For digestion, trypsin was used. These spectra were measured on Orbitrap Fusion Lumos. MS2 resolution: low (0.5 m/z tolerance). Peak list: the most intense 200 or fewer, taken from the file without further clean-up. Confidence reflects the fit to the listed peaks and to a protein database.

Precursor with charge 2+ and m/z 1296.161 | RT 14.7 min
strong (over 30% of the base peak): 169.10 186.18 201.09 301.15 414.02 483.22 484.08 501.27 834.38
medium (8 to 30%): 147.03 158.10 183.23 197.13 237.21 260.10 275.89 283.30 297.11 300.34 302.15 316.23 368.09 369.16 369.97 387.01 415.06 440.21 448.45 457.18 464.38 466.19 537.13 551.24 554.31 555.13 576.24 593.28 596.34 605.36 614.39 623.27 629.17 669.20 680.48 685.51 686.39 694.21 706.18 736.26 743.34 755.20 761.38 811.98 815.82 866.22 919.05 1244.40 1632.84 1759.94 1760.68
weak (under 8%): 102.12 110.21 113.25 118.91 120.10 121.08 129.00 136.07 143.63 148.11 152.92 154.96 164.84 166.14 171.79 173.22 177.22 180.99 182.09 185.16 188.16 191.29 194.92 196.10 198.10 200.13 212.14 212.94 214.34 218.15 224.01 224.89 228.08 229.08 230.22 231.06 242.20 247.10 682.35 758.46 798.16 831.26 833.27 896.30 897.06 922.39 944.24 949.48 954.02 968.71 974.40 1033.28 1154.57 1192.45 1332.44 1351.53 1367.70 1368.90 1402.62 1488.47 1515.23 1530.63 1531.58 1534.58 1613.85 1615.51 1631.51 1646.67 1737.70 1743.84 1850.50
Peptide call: NADLSLAFQTYTIYRPGSEGFLK
Confidence: 0.99
Theoretical neutral mass: 2590.3068 Da | Explained intensity: 45% | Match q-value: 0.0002 | Neutral mass: 2590.307 Da | Residues whose order the peaks leave open: N1-A2, Q9-Y11, T12-R15, P16-G17, G20-F21
Matched peaks:
120.10: imm. F
136.07: imm. Y
147.03: y1
158.10: a2
169.10: b2-17
186.18: b2
242.20: y2-18
260.10: y2
283.30: b3-18
301.15: b3
414.02: b4
415.06: b4 M+1
464.38: y4
483.22: b5-18
484.08: b5-17
501.27: b5
576.24: y5-17
593.28: y5
596.34: b6-18
614.39: b6
680.48: y6
685.51: b7
834.38: y8
954.02: y16(2+)
1367.70: y12
1613.85: y14-18
1759.94: y15